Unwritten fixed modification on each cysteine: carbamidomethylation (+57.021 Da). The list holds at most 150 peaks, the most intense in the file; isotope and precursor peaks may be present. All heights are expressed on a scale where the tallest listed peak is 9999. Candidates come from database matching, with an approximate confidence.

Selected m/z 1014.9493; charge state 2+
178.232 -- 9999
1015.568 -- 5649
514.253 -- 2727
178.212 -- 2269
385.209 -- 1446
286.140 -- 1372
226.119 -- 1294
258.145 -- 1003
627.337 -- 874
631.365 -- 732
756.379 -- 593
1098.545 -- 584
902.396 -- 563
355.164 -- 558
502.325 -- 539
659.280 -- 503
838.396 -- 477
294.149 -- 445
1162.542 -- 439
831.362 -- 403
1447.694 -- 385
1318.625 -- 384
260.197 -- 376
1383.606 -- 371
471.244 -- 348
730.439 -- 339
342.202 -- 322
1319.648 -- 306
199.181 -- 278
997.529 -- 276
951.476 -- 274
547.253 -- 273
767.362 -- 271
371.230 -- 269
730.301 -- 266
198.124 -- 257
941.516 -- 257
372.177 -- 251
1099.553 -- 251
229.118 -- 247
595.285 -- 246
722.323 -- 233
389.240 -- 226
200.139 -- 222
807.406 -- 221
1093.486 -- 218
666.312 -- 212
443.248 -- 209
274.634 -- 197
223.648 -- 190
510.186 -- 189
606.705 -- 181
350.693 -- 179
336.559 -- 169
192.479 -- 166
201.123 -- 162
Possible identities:
- YEPQEGYFLATASYDM[Oxidation]K (highly likely)
Modifications: oxidation on M16 | Chemical formula: C92H129N19O31S | Precursor mass error: +0.9 ppm | Precursor neutral mass: 2027.884 Da | Order not shown by the fragments: Y1-Y7, F8-L9, S13-D15, M16-K17
Ions assigned:
| m/z | ion |
|---|---|
| 294.15 | y2 |
| 659.28 | y5 |
| 730.30 | y6 |
| 831.36 | y7 |
| 902.40 | y8 |
| 1162.54 | y10 |
| 666.31 | y6-CH4SO |
| 767.36 | y7-CH4SO |
| 838.40 | y8-CH4SO |
| 951.48 | y9-CH4SO |
| 1098.55 | y10-CH4SO |
| 1099.55 | y10-CH4SO+i |

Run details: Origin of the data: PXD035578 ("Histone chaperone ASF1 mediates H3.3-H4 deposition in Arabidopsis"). The material is from Arabidopsis thaliana. Experimental condition: strain: Col-0; method: IP-MS, 140 min gradient, Orbitrap. Cleavage enzyme: trypsin. Fragmented by HCD.